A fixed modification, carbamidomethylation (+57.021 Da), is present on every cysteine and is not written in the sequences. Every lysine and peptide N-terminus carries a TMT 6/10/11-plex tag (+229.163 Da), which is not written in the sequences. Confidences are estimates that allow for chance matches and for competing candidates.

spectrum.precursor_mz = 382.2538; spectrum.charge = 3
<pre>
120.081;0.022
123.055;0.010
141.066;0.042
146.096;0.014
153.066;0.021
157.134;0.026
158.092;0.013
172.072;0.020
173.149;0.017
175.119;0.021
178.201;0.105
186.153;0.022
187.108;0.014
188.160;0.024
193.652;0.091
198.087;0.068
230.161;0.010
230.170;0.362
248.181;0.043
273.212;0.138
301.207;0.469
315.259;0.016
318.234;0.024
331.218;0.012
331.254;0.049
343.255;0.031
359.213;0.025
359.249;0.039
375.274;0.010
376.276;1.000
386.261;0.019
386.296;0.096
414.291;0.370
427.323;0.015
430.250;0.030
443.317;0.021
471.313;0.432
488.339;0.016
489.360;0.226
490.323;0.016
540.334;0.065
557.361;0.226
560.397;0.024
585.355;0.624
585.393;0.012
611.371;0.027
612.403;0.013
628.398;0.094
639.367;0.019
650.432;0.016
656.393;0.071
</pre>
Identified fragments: int(GN) 172.072, intact tag 230.170, a(1) 273.212, b(1) 301.207, y(1)-NH3 359.249, y(1) 376.276, a(2) 386.296, b(2) 414.291, a(3) 443.317, b(3) 471.313, y(2) 489.360, a(4) 557.361, y(3) 560.397, b(4) 585.355, a(5) 628.398, b(5)-NH3 639.367, b(5) 656.393
Putative IDs:
1. AIGNALK	98%
Mods: only the fixed ones | Molecular formula: C46[13C]8H95N11[15N]2O13 | Protein match: ATP synthase peripheral stalk subunit d, mitochondrial (Atp5pd, Q9DCX2) | Position in protein: 26-32 | Residues the ladder does not order: none

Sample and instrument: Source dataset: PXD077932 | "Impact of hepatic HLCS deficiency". Sample from Mus musculus. Study of how liver-specific loss of the biotin ligase Hlcs, which removes all biotin-dependent carboxylation, changes the liver proteome. Livers of 24 h fasted Hlcs floxed mice injected with eGFP (control) or iCre virus were pooled in one TMT 10-plex set and fractionated into 24 fractions. Sample conditions: run type: fraction series; material: liver; genotype: Hlcs floxed; time: 24 h fasted; tmt mix: eGFP-injected control and iCre-injected Hlcs liver knockout; fraction: 11. Protease used: trypsin. Peptides were fragmented with HCD and the spectra were recorded on Orbitrap Fusion Lumos.